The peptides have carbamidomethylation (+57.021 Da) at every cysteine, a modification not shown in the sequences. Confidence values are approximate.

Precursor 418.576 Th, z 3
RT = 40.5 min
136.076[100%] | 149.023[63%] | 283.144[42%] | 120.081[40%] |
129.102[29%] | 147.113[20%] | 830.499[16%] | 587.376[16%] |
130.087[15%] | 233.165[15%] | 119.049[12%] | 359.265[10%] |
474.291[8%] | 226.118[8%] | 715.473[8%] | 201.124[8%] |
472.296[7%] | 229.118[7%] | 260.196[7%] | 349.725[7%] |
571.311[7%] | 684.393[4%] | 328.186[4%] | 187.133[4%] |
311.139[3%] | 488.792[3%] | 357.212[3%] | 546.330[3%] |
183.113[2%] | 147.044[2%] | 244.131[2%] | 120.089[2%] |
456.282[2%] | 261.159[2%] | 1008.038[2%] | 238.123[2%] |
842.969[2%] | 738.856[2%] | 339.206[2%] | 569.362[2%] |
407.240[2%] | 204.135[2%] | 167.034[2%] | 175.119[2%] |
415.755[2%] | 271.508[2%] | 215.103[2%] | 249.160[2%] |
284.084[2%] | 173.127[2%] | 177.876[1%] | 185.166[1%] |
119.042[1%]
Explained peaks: imm(Y) 136.08; a2 283.14; imm(F) 120.08; y1-H2O 129.10; y1 147.11; y7 830.50; y5 587.38; y1-NH3 130.09; internal FL-CO 233.17; y3 359.27; y4 474.29; y6 715.47; internal LD-CO 201.12; y8 2+ 472.30; internal LD 229.12; y2 260.20; y6-NH3 2+ 349.73; internal IDV 328.19; b2 311.14; internal LDK 357.21; internal DK 244.13; y4-H2O 456.28; internal FL 261.16; y5-H2O 569.36; y7-NH3 2+ 407.24; y7 2+ 415.76; internal DV 215.10
Best candidate: YFLDKIDVIK
Assignment confidence: 99%
PTMs: none | Calculated mass: 1252.7067 Da | Intensity explained: 74% | Bond coverage: 8 of 9 | Taxon: Homo sapiens | Neutral mass: 1252.706 Da | Residues the ladder does not order: Y1-F2

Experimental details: Source species: Homo sapiens. The fragmentation method was HCD.